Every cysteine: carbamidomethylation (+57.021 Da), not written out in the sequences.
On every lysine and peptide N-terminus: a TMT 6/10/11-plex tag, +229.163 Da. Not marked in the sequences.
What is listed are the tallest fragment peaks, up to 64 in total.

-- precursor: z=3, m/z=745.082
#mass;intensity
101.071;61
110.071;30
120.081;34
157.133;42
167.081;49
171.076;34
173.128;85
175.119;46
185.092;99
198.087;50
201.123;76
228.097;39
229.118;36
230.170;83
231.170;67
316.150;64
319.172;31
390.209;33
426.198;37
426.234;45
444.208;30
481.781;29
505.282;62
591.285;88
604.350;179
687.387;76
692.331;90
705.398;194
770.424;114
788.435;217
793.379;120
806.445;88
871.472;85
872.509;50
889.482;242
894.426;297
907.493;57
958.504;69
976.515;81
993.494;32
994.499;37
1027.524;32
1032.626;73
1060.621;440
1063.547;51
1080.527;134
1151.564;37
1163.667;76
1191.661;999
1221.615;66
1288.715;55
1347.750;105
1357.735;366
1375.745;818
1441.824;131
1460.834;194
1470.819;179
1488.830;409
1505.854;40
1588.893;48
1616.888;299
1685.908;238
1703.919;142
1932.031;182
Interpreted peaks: 231.170 [y2 +LV]; 1060.621 [b5]; 1191.661 [b6 +M]; 1288.715 [b7 +P]; 1375.745 [b8 +S]; 1488.830 [b9 +I]; 1616.888 [b10 +Q]; 1703.919 [b11 +S]; 1932.031 [b13 +LD]; 1357.735 [b8-18]; 1470.819 [b9-18]; 1685.908 [b11-18]; 1032.626 [a5]; 1163.667 [a6]; 1347.750 [a8]; 1460.834 [a9]; 1588.893 [a10]; 167.081 [internal-PS-18]; 173.128 [internal-SI-28]; 185.092 [internal-PS]; 201.123 [internal-SI]; 229.118 [internal-EV]; 316.150 [internal-SLD]; 426.234 [internal-PSIQ]; 444.208 [internal-QSLD]; 101.071 [Q immonium]; 230.170 [cleaved tag]
First choice: MNKEVMPSIQSLDALV
Certainty: 99%
PTMs: only the fixed ones
Formula: C92[13C]8H171N21[15N]2O29S2
Explained intensity: 63%
Cleavages seen: 9 of 15
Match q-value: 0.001
From protein: Gastrokine-1 (GKN1, Q9NS71)
Specificity: one end was not made by the enzyme
Stretches of unproven order: M1-V5, L12-D13, L15-V16

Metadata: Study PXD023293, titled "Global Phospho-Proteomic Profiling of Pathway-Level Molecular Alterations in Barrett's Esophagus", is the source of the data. The sample analysed here came from Homo sapiens. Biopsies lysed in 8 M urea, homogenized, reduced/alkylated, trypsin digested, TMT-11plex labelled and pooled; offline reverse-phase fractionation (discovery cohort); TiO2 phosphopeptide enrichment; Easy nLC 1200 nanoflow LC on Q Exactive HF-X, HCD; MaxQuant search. Sample conditions: material: esophageal biopsy; multiplexed: Barrett's esophagus, paired adjacent normal and non-Barrett's control biopsies. Digestion was done with trypsin. The instrument in this experiment was Q Exactive HF-X. These are deconvoluted peaks, so an ion of higher charge, the precursor included, can appear at its 1+ m/z.